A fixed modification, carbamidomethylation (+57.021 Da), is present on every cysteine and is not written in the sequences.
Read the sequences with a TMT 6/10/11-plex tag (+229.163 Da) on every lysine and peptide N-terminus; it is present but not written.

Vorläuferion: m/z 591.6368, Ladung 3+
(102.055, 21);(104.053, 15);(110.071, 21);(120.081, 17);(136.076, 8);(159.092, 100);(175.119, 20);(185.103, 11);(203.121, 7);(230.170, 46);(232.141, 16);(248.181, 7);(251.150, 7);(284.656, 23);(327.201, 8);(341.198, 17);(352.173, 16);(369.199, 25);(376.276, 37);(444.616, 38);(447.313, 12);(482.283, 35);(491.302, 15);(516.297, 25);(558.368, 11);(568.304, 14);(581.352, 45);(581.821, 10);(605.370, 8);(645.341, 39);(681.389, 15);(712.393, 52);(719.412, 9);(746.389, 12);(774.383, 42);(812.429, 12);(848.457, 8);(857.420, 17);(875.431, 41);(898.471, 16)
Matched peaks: 175.119 y1 | 232.141 y2 | 369.199 y3 | 185.103 y3++ | 482.283 y4 | 581.352 y5 | 712.393 y6 | 898.471 y7 | 516.297 b3 | 645.341 b4 | 774.383 b5 | 875.431 b6 | 352.173 y3-NH3 | 857.420 b6-H2O | 746.389 a5 | 251.150 IH internal | 102.055 imm E | 104.053 imm M | 110.071 imm H | 159.092 imm W | 230.170 intact tag
Candidate sequences:
1. NTAEETWMVIHGR (0.99)
Modified residues: only the fixed ones
Chemical formula: C74[13C]4H122N21[15N]O23S
Error: +0.4 ppm
Matched intensity: 69%
Bond coverage: 10 of 12
Protein: Cytochrome b5 type B (Cyb5b, P04166)
Neutral mass: 1771.889 Da

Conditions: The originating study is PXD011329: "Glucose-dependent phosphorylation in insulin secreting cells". The specimen is from Rattus norvegicus. Sample conditions: strain: INS-1E; material: cell lysate; medium: Krebs-Ringer bicarbonate HEPES buffer; multiplexed conditions: high glucose 16.7 mM and low glucose 2.5 mM at 5, 30 and 60 min. The protein sample was treated with trypsin for digestion. Mass spectrometer: LTQ Orbitrap Elite.